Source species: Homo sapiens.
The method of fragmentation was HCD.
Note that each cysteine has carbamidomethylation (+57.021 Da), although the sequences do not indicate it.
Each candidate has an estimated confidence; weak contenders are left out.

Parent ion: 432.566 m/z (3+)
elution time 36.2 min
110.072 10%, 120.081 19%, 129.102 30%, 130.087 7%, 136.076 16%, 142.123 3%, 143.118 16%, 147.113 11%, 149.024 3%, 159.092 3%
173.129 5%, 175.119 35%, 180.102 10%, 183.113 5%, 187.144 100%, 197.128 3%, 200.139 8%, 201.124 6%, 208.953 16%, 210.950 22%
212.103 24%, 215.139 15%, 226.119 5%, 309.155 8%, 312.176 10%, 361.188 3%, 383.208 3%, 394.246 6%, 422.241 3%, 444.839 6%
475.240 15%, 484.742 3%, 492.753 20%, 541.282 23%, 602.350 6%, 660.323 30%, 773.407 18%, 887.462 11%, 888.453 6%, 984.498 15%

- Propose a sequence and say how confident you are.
  TLPPNLGQYHR
Confidence in the match: 0.99

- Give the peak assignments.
  187.144 -> a2, 175.119 -> y1, 660.323 -> y5, 212.103 -> int PN, 541.282 -> y9 2+, 492.753 -> y8 2+, 773.407 -> y6, 136.076 -> immonium Y, 215.139 -> b2, 475.240 -> y3, 887.462 -> y7, 110.072 -> immonium H, 312.176 -> y2, 309.155 -> int PPN, 361.188 -> y9 3+, 197.128 -> b2-H2O, 422.241 -> int LPPN